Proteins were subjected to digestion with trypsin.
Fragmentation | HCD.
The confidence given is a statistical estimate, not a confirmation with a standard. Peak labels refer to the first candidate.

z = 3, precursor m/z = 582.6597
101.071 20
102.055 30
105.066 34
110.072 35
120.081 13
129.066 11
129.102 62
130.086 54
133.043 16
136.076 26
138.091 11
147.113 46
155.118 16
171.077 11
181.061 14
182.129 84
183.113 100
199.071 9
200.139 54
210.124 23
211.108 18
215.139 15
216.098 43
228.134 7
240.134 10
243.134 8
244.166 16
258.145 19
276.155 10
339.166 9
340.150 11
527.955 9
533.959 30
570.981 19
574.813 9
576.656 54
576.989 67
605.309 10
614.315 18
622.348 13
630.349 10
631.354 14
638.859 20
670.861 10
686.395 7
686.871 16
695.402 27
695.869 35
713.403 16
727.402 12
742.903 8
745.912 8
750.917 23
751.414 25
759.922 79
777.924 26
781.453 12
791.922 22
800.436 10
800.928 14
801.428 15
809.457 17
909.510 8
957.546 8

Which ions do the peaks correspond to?
147.113 = y_1; 276.155 = y_2; 957.546 = y_8; 638.859 = y_10++; 695.402 = y_11++; 759.922 = y_12++; 809.457 = y_13++; 228.134 = b_2; 800.436 = b_13++; 129.102 = y_1-H2O; 130.086 = y_1-NH3; 258.145 = y_2-H2O; 630.349 = y_10-NH3++; 686.395 = y_11-H2O++; 750.917 = y_12-H2O++; 751.414 = y_12-NH3++; 210.124 = b_2-H2O; 211.108 = b_2-NH3; 339.166 = b_3-H2O; 340.150 = b_3-NH3; 614.315 = b_10-NH3++; 670.861 = b_11-NH3++; 727.402 = b_12-NH3++; 791.922 = b_13-NH3++; 101.071 = a_1; 200.139 = a_2; 576.656 = prec-H2O+++; 576.989 = prec-NH3+++; 215.139 = int(EL-CO); 243.134 = int(EL); 102.055 = imm. E; 136.076 = imm. Y

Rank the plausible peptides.
#1 QVELYRNGQRLLEK, 0.99

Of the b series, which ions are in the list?
b2 and b13.

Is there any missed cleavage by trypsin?
n = 2; after R6 and R10.

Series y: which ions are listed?
y1, y2, y8, y10, y11, y12 and y13.

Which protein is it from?
Cytoplasmic dynein 1 heavy chain 1 (Dync1h1, Q9JHU4), residues 1184 to 1197.